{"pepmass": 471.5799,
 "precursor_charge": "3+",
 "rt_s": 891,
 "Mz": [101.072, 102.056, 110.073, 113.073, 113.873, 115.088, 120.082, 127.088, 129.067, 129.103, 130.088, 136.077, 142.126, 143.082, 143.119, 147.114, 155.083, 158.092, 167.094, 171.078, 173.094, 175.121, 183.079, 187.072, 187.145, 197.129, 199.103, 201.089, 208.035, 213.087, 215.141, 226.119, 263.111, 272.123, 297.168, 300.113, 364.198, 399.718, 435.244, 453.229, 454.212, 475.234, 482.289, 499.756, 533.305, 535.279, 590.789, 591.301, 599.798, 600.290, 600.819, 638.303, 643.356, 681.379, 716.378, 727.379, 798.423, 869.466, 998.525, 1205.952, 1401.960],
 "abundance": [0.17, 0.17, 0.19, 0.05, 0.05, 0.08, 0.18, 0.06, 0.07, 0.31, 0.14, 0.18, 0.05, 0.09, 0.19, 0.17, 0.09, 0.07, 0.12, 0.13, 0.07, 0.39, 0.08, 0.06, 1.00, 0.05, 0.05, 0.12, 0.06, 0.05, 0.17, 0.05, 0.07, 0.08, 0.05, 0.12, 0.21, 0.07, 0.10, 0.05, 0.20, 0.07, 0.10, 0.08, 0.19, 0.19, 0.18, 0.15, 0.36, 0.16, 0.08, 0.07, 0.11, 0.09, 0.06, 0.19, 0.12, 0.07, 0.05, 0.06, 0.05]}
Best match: TIEAEAAH[Carbamidomethyl]GTVTR - 0.75
Annotated peaks:
immonium E	102.056
immonium H	110.073
AA-CO internal	115.088
AA internal	143.082
y1-NH3	158.092
EA-CO internal	173.094
y1	175.121
EA-H2O internal	183.079
a2	187.145
b2-H2O	197.129
EA internal	201.089
b2	215.141
y6(2+)	364.198
y7(2+)	399.718
y8(2+)	435.244
y9(2+)	499.756
y5	533.305
y10(2+)	535.279
y11-H2O(2+)	590.789
y11(2+)	599.798
y6	727.379
y7	798.423
y8	869.466
y9	998.525

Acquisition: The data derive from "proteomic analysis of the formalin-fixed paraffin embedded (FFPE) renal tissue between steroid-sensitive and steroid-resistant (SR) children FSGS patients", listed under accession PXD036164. Sample species: Homo sapiens. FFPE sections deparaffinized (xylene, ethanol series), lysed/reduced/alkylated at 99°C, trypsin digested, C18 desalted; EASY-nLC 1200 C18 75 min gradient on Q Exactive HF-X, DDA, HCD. Sample details: material: kidney biopsy, formalin-fixed paraffin-embedded; clinical group: focal segmental glomerulosclerosis (children). Protease used: trypsin. Spectra were acquired by HCD fragmentation.